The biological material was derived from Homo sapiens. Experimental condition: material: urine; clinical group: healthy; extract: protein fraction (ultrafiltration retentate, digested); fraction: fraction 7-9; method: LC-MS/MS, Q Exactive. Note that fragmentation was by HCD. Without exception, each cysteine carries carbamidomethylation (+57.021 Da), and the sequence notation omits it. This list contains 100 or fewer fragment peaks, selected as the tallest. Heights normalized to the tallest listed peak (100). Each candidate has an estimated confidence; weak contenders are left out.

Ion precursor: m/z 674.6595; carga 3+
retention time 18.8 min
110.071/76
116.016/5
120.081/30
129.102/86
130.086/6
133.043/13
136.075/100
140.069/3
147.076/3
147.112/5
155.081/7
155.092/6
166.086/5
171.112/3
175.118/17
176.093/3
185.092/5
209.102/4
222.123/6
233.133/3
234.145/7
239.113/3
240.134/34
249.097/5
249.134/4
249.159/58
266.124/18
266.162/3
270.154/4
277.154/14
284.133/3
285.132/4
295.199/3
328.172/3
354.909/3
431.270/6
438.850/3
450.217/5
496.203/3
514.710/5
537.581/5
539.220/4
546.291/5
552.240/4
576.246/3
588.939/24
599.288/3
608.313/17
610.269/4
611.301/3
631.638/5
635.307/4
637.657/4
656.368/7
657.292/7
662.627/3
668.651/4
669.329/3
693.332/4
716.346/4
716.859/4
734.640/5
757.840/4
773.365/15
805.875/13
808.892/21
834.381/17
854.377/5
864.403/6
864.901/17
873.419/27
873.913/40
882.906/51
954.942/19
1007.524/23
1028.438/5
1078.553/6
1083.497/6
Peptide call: LYEANSEHAGYLNEKQR 0.99
Modified residues: none | Elemental formula: C87H132N26O30 | Calculated monoisotopic mass: 2020.9603 Da | Precursor error: -1.8 ppm | Explained intensity: 46% | Bonds covered: 10 of 16 | Protein: SPARC-like protein 1 (SPARCL1, Q14515) | Position in protein: 538-554 | Organism: Homo sapiens | Precursor neutral mass: 2020.957 Da | Stretches of unproven order: S6-E7, G10-E14, K15-Q16
Peaks accounted for: 136.08 (imm Y), 110.07 (imm H), 249.16 (a2), 873.42 (y15++), 1007.52 (y8), 808.89 (y14++), 954.94 (y16++), 266.12 (int. HAG), 864.90 (y15-NH3++), 608.31 (y10++), 175.12 (y1), 773.37 (y13++), 277.15 (b2), 431.27 (y3), 1078.55 (y9), 864.40 (y15-H2O++), 668.65 (precursor-H2O+++), 209.10 (int. HA), 716.35 (y12++)